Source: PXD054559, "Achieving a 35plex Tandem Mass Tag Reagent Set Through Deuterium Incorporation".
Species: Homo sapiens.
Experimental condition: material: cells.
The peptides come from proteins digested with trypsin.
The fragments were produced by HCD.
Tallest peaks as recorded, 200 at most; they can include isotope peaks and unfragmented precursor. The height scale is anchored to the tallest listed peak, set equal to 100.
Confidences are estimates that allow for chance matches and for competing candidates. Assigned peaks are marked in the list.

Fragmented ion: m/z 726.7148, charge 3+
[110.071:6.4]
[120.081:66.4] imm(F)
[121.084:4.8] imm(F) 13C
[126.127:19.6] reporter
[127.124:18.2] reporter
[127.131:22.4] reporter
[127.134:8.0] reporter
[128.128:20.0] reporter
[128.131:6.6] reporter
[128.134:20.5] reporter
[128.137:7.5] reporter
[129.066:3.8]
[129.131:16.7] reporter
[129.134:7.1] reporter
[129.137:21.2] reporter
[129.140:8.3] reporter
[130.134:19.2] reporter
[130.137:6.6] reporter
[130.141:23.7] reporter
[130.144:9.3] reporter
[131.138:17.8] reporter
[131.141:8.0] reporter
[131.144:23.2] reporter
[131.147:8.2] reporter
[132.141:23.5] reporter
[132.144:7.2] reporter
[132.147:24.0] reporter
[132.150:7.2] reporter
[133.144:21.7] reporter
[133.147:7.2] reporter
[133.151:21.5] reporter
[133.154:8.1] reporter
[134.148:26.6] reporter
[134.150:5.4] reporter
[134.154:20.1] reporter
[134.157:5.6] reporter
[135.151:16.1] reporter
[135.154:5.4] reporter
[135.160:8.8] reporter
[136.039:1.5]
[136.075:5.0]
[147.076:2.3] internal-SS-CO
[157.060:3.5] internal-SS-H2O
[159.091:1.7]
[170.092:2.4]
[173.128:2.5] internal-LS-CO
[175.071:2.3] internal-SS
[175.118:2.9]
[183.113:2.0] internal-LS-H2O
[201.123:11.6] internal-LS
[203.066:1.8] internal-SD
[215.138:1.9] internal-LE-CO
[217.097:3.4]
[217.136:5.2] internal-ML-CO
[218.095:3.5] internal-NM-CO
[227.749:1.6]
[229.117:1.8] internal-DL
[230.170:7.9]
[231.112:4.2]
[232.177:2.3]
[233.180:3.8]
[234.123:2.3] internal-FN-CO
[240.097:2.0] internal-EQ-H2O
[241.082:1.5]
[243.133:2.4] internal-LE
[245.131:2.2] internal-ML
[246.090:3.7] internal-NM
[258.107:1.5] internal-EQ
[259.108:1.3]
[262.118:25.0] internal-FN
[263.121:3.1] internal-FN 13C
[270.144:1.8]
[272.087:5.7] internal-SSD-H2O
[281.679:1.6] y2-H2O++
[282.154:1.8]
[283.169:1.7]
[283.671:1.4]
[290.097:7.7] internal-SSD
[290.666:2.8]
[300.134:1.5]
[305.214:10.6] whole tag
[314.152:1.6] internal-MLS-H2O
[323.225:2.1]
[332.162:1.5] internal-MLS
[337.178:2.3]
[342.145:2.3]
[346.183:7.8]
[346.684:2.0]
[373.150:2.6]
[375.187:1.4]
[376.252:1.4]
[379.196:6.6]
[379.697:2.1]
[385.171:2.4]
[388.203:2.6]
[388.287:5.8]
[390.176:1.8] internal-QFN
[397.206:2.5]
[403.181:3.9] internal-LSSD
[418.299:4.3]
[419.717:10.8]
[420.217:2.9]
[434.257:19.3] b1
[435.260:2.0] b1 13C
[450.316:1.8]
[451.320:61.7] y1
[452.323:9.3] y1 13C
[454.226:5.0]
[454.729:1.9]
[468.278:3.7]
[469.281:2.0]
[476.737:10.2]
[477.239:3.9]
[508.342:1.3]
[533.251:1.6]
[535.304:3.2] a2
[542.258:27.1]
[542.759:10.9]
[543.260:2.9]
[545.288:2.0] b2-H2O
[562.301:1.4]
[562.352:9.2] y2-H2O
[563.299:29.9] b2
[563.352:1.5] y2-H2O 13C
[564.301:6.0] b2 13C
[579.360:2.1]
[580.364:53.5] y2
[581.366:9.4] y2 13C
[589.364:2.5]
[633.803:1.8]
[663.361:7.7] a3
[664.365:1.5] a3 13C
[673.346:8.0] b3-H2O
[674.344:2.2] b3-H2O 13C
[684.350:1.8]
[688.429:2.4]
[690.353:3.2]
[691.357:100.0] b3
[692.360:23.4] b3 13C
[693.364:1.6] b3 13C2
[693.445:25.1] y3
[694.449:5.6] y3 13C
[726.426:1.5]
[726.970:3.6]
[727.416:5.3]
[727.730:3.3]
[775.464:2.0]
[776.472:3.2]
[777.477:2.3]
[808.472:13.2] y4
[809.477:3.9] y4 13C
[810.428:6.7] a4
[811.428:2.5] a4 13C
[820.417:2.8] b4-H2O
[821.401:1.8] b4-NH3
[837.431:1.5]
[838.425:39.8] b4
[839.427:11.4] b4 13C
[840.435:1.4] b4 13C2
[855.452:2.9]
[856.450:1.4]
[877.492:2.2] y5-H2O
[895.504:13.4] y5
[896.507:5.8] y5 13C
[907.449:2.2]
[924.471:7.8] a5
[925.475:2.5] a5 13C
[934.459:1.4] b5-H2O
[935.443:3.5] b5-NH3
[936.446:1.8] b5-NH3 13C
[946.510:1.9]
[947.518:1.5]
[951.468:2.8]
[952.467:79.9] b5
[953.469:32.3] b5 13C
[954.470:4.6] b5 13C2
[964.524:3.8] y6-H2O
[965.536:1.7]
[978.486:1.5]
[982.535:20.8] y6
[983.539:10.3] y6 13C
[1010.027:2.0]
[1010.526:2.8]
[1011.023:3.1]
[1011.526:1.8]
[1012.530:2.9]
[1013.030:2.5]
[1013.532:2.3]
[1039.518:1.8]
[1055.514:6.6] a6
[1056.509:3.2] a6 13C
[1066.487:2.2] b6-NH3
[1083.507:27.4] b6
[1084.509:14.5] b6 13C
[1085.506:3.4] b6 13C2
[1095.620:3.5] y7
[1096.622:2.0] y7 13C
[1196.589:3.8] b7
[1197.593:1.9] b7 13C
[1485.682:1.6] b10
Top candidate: (+304.21)-EEQFNMLSSDLEK(+304.21)
ID confidence: secure
Modified residues: a TMTpro tag on the N-terminus and a TMTpro tag on K13
Theoretical neutral mass: 2177.1171 Da
Precursor mass error: +2.5 ppm
Protein match: CAP-Gly domain-containing linker protein 1 (CLIP1, P30622)
Residues: 885-897
Neutral mass: 2177.123 Da
Residues whose order the peaks leave open: none